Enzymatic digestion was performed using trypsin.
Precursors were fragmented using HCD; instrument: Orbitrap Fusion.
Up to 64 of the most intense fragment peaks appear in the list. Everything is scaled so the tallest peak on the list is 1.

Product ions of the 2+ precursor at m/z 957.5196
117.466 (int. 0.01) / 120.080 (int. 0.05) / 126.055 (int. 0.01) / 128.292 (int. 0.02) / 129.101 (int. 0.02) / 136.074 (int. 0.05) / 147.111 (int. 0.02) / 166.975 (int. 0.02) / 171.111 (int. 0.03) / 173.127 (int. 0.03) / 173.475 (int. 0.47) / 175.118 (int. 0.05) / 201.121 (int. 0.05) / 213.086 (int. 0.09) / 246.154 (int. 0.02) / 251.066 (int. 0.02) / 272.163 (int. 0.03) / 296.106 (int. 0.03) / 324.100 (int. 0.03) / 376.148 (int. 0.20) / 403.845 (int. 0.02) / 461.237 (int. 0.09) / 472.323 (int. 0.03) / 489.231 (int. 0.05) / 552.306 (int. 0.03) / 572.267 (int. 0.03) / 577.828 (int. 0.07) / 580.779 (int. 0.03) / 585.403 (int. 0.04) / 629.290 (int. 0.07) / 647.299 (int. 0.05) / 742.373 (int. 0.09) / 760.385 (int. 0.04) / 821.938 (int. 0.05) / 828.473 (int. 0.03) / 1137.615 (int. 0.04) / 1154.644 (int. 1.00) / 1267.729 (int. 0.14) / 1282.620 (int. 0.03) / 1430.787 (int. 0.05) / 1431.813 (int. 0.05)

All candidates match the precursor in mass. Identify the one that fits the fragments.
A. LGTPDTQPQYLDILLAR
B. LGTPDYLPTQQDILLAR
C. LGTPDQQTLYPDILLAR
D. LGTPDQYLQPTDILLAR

It is B, LGTPDYLPTQQDILLAR. Ion matches (b and y): 8 for A, 13 for B, 8 for C and 8 for D.

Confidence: 99%
Matched peaks: 175.118 [y1], 246.154 [y2], 472.323 [y4], 585.403 [y5], 1154.644 [y10], 577.828 [y10++], 1267.729 [y11], 1430.787 [y12], 821.938 [y14++], 171.111 [b2], 272.163 [b3], 647.299 [b6], 760.385 [b7], 1137.615 [y10-NH3], 629.290 [b6-H2O], 742.373 [b7-H2O], 213.086 [internal PD], 376.148 [internal PDY], 489.231 [internal PDYL], 136.074 [imm(Y)]